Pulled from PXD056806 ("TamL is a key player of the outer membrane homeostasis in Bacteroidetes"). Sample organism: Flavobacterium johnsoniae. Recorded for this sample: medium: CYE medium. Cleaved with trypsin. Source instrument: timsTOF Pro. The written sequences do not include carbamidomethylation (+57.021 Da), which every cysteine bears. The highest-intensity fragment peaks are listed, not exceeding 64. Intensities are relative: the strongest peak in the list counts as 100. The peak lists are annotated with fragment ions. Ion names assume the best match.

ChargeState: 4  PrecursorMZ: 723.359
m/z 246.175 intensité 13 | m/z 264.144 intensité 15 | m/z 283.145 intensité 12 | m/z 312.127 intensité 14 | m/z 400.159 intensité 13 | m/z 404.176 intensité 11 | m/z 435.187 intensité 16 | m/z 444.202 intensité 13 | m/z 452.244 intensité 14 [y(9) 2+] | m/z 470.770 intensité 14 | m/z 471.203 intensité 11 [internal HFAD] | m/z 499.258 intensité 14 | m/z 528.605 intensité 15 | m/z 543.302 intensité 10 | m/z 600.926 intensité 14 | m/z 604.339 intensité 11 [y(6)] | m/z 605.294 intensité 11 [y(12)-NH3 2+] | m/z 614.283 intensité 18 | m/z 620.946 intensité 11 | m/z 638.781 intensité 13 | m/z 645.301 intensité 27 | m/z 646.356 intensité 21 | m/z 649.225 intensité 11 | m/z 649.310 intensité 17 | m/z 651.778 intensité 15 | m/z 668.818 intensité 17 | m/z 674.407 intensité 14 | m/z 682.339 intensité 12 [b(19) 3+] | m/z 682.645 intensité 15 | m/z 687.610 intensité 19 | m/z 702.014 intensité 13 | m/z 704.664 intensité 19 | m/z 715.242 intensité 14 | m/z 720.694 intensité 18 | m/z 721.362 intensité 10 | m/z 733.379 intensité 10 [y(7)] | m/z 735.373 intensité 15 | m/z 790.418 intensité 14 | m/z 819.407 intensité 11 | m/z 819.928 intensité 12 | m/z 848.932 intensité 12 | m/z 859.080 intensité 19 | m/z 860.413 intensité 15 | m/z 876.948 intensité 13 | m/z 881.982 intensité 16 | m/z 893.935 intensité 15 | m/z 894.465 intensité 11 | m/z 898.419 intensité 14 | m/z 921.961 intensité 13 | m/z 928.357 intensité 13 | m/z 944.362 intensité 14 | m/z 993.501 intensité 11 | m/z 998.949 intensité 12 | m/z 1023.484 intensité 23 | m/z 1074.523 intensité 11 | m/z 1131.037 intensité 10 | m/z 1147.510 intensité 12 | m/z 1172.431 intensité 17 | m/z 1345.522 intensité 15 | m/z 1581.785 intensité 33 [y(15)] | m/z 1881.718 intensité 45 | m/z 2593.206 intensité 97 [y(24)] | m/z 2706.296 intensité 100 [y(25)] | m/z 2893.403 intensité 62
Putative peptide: ALLSSSHHYAEIAHFADHGIEVSGDVK
Chance of being right: 90%
Theoretical neutral mass: 2889.4046 Da
Share of listed intensity explained: 26%
Backbone bonds with an ion: 7 of 26
Stretches of unproven order: A1-L2, S4-I12, A13-H18, V22-K27